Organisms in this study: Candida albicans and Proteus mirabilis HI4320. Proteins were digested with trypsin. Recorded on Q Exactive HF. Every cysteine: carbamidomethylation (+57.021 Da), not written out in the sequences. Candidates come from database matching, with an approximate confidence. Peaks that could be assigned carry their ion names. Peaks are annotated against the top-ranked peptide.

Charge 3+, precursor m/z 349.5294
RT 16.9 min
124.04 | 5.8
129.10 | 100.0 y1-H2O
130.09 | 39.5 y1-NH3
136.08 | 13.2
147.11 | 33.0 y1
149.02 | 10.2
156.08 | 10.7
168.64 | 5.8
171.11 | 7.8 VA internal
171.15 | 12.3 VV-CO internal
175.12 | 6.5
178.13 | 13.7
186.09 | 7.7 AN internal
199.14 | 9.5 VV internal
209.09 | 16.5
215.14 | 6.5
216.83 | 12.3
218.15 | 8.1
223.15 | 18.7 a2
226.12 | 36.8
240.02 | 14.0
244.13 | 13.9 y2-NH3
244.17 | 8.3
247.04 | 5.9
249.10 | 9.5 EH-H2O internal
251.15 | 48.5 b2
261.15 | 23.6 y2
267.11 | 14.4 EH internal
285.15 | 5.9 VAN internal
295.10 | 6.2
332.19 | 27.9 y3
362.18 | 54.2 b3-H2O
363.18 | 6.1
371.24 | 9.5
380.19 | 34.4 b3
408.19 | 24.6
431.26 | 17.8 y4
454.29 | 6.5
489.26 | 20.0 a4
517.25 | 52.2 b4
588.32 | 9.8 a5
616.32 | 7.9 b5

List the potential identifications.
HLEHVVANK [high]

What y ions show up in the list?
y1, y2, y3 and y4.

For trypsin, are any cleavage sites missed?
Zero missed sites.